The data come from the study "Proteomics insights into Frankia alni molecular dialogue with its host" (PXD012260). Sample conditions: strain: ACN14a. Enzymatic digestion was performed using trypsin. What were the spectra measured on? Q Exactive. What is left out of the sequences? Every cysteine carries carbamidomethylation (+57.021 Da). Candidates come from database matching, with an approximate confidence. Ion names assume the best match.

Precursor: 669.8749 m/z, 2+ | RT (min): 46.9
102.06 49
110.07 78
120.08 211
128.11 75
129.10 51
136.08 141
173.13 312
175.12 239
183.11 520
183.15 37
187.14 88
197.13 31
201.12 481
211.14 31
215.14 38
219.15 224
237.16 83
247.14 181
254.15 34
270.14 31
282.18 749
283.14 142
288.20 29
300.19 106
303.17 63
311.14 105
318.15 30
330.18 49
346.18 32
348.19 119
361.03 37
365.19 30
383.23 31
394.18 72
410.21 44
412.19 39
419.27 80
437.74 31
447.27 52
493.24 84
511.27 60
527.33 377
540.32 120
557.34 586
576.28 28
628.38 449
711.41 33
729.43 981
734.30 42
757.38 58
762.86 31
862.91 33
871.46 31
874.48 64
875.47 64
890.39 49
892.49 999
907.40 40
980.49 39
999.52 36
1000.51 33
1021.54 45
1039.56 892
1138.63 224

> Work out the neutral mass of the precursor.
1337.735 Da, from (m/z − 1.00728) × 2.

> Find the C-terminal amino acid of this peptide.
Arginine, R.

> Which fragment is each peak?
120.08 → imm. F
136.08 → imm. Y
173.13 → a(2)
175.12 → y(1)
183.11 → b(2)-H2O
201.12 → b(2)
219.15 → int VF-CO
247.14 → int VF
270.14 → int TAP
282.18 → b(3)-H2O
283.14 → int FY-CO
288.20 → y(2)
300.19 → b(3)
311.14 → int FY
330.18 → int TVF-H2O
348.19 → int TVF
383.23 → int PTAI
394.18 → int FYT-H2O
410.21 → int VFY
412.19 → int FYT
419.27 → a(4)
437.74 → y(8)-H2O^2+
447.27 → b(4)
540.32 → y(5)-NH3
557.34 → y(5)
628.38 → y(6)
729.43 → y(7)
874.48 → y(8)-H2O
875.47 → y(8)-NH3
892.49 → y(8)
1039.56 → y(9)
1138.63 → y(10)

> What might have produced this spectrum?
VTVFYTAPTAIR
Confidence: 0.99
Apparently also in the isolation window: QPHSWDVGVEIDDPGVVR (3+), giving y(5) 527.33, y(7) 757.38, b(8) 907.40, y(9) 999.52